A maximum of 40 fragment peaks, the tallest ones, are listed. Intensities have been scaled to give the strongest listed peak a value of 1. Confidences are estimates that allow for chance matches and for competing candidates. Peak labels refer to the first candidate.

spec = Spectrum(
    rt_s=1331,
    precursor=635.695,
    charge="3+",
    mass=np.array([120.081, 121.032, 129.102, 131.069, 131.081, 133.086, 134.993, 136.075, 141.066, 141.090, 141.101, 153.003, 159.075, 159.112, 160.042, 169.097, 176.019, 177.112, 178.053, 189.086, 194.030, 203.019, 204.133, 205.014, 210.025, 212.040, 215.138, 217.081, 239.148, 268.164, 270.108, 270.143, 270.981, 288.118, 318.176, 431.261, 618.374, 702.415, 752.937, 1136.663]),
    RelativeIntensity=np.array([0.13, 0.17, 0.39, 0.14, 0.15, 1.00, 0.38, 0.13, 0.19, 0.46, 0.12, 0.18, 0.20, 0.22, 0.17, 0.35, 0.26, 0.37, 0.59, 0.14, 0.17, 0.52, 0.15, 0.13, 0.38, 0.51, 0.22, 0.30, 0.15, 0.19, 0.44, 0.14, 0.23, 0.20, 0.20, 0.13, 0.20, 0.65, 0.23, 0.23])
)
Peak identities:
129.102,y1-H2O+
131.081,a2+
136.075,immonium Y
141.066,b2-H2O+
159.075,b2+
204.133,y2+
268.164,int(PAV)
270.108,b3-H2O+
270.143,int(TPA)
288.118,b3+
318.176,y3+
431.261,y4+
618.374,y11++
702.415,y13++
752.937,y14++
1136.663,y10+
Assignment: ASELTPAVTTYKLVINGK
Chance of being right: 99%
Formula: C86H145N21O27 | Theoretical neutral mass: 1904.0619 Da | Explained intensity: 34% | Backbone bonds with an ion: 9 of 17 | From protein: Immunoglobulin G-binding protein G (spg, P06654) | Protein positions: 289-306 | Measured neutral mass: 1904.063 Da | Peptide ends: one end was not made by the enzyme

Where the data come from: Species of origin: Mus musculus. Sample details: material: testis lysate; treatment: immunoprecipitation with anti-SMG6. Peptides were produced with trypsin as the protease. Instrument used: LTQ Orbitrap Elite. Fragmentation used: HCD.